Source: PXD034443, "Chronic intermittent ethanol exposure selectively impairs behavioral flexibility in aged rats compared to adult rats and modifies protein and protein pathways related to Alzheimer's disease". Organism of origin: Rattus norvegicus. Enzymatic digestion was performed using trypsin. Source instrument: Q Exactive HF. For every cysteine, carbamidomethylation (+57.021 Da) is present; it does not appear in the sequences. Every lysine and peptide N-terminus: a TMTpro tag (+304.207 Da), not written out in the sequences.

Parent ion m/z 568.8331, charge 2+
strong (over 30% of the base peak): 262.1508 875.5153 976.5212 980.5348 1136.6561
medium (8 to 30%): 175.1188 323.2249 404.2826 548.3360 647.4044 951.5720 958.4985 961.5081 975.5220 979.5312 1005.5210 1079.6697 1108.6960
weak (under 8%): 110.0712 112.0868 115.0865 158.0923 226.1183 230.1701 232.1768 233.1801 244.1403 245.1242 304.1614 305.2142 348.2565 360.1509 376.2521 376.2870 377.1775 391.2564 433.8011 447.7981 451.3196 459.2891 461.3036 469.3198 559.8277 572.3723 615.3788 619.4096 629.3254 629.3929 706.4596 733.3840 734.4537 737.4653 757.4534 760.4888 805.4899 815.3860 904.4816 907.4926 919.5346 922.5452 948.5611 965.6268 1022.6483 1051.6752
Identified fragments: y1 175.1188, y2 262.1508, y3 377.1775, y7 733.3840, b1 404.2826, b2 461.3036, b3 548.3360, b4 647.4044, b5 760.4888, b6 875.5153, y1-NH3 158.0923, y2-H2O 244.1403, y2-NH3 245.1242, y3-NH3 360.1509, b4-H2O 629.3929, a1 376.2870, a4 619.4096, precursor-H2O^2 559.8277, precursor 1136.6561, imm R-NH3 112.0868, intact tag 305.2142
Sequence: VGSVLDSR
Posterior probability: 0.99
Error: -0.5 ppm; Intensity explained: 44%; Backbone bonds with an ion: 7 of 7; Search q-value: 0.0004; Protein match: Dmx-like 2 (Dmxl2, F1M3W5); Organism: Rattus norvegicus; Neutral mass: 1135.652 Da